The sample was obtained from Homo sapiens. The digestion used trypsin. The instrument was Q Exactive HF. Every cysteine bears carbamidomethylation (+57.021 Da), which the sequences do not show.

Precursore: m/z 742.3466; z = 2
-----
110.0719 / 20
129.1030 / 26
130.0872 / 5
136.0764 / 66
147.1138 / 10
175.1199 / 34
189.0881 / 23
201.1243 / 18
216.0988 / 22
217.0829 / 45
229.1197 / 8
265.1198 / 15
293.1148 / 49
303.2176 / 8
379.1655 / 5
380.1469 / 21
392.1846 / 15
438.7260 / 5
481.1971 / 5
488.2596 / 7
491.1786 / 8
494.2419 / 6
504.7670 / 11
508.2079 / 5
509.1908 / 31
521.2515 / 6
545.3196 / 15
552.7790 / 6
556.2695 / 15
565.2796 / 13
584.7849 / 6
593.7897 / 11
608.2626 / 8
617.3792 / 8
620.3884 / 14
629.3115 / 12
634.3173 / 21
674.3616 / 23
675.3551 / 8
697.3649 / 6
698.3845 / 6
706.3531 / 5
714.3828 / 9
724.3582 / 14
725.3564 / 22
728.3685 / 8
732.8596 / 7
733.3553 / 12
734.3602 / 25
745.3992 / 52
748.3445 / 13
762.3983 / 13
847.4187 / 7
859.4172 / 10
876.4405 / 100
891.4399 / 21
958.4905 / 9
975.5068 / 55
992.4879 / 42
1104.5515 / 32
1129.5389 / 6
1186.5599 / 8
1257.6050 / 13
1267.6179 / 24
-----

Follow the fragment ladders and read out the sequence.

Converting the precursor at m/z 742.3466 (2+) to neutral mass gives 1482.679 Da.

Series: y; read from: C-terminus; start: water plus a proton (19.018):
y1 147.1138: +128.0960 = K
y2 303.2176: +156.1038 = R
y4 545.3196: +242.1020 = a mass that would fit N + Q
y5 674.3616: +129.0420 = E
y6 745.3992: +71.0376 = A
y7 876.4405: +131.0413 = M
y8 975.5068: +99.0663 = V
y9 1104.5515: +129.0447 = E
y10 1267.6179: +163.0664 = Y
Step from the final y ion to the whole peptide (MH+): 216.07 = a mass that would fit D + T, or E + S

Beginning at a proton (1.007), read the b ions from the N-terminus:
b2 217.0829: +216.0756 = a mass that would fit D + T, or E + S
b3 380.1469: +163.0640 = Y
b4 509.1908: +129.0439 = E
b5 608.2626: +99.0718 = V

Reading, N- to C-terminus: [216.0756 Da]YEVMAE[242.1020 Da]RK (unresolved stretches are given as masses).

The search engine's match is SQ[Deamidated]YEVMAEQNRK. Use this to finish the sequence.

216.0756: SQ[Deamidated], 216.075 by calculation
242.1020: QN, 242.102 by calculation
Calculated mass 1482.677 Da; observed 1482.679 Da.

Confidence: 0.98
Identified fragments:
y7	876.4405
imm Y	136.0764
y8	975.5068
y6	745.3992
Q[Deamidated]Y internal	293.1148
b2	217.0829
y9	1104.5515
b4	509.1908
y1-H2O	129.1030
y10	1267.6179
y5	674.3616
a2	189.0881
y10²⁺	634.3173
b3	380.1469
EV-CO internal	201.1243
Q[Deamidated]Y-CO internal	265.1198
y4	545.3196
YEV internal	392.1846
y7-NH3	859.4172
y1	147.1138
y8-NH3	958.4905
y2	303.2176
b5	608.2626
y6-NH3	728.3685
b4-H2O	491.1786
EV internal	229.1197
y8²⁺	488.2596
y9²⁺	552.7790
y7²⁺	438.7260
y1-NH3	130.0872
a4	481.1971